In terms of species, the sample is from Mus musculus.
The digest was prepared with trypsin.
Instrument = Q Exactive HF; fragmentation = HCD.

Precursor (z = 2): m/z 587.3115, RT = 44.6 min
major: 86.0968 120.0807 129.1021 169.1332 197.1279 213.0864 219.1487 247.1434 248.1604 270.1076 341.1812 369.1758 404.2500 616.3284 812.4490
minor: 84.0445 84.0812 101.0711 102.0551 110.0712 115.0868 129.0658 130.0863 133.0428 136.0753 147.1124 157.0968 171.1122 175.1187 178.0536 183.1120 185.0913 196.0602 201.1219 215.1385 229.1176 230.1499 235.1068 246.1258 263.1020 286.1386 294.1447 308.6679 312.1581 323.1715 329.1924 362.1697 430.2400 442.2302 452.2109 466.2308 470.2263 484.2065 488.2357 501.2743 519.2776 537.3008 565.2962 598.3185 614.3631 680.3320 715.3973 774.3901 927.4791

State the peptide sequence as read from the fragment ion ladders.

The uncharged mass of the precursor at m/z 587.3115 (2+) is 1172.608 Da.

We read the y series from the C-terminus, starting from water plus a proton (19.018):
y1 147.1124: +128.0946 = K
y2 248.1604: +101.0480 = T
y(n) 404.2500: +156.0896 = a gap that fits R, or G + V (order open)
y(n) 519.2776: +115.0276 = D
y(n) 616.3284: +97.0508 = P
y(n) 715.3973: +99.0689 = V
y(n) 812.4490: +97.0517 = P
y(n) 927.4791: +115.0301 = D
End of the y ladder to MH+: 246.14 = a gap that fits F + V (order open)

b ladder from the N-terminus, baseline proton = 1.007:
b2 247.1434: +246.1361 = a gap that fits F + V (order open)
b3 362.1697: +115.0263 = D

So far the sequence reads <gap 246.1361>DPVPD<gap 156.0896>TK, with masses in place of the unread parts.

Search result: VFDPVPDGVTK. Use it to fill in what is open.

Gap 246.1361 -> VF (246.137)
Gap 156.0896 -> GV (156.090)
Its calculated mass is 1172.608 Da, and the precursor gives 1172.608.

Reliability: high, 99%
Fragment matches: y1 = 147.1124; y2 = 248.1604; y4 = 404.2500; y5 = 519.2776; y6 = 616.3284; y6²⁺ = 308.6679; y7 = 715.3973; y8 = 812.4490; y9 = 927.4791; b2 = 247.1434; b3 = 362.1697; y1-H2O = 129.1021; y1-NH3 = 130.0863; y2-H2O = 230.1499; y6-H2O = 598.3185; a2 = 219.1487; internal PV-CO = 169.1332; internal VT-H2O = 183.1120; internal DP-CO = 185.0913; internal PV = 197.1279; internal VT = 201.1219; internal DP = 213.0864; internal FD-CO = 235.1068; internal FD = 263.1020; internal PDG = 270.1076; internal VPDG = 369.1758; internal PVPDG = 466.2308; internal PDGVT = 470.2263; internal PVPDGV = 565.2962; imm. K-NH3 = 84.0812; imm. F = 120.0807
Likely interfering peptide: GVEIC(cam)IATPGR, charge 2, m/z 586.81; its peaks: b2 = 157.0968; y1 = 175.1187; b3 = 286.1386; y3 = 329.1924; y4 = 430.2400; y5 = 501.2743; y6 = 614.3631; y7 = 774.3901